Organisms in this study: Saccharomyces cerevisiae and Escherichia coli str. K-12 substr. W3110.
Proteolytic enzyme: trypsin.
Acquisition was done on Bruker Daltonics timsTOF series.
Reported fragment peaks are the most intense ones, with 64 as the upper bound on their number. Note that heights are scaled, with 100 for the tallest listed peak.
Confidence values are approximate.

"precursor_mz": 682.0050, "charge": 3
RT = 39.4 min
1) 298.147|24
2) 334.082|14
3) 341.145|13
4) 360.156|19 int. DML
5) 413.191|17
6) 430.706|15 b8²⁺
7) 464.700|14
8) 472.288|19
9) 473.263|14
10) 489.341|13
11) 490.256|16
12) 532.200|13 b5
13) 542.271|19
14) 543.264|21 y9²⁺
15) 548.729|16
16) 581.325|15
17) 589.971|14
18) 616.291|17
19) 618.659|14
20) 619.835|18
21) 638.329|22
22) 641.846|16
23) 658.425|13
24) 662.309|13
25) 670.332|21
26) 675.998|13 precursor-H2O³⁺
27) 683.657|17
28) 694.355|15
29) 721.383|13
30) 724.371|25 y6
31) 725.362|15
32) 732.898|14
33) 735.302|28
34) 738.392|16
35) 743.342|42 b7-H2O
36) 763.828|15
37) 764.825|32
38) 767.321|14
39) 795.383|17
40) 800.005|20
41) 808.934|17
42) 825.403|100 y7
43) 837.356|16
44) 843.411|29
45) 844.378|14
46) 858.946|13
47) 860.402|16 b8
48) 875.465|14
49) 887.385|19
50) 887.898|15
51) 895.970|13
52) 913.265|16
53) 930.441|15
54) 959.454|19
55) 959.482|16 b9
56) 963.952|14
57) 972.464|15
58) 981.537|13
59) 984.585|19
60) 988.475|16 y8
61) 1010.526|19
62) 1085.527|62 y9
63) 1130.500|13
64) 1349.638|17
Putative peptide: DGDMLKTVVPYTSEIYGR (prob. 90%)
Modified residues: none
Chemical formula: C90H142N22O30S
Theoretical neutral mass: 2042.9983 Da
Precursor mass error: -2.5 ppm
Backbone bonds with an ion: 6 of 17
From protein: Dihydroorotase (pyrC, Q8X8N8)
Order not fixed by the main ion series: D1-L5, K6-V8, S13-R18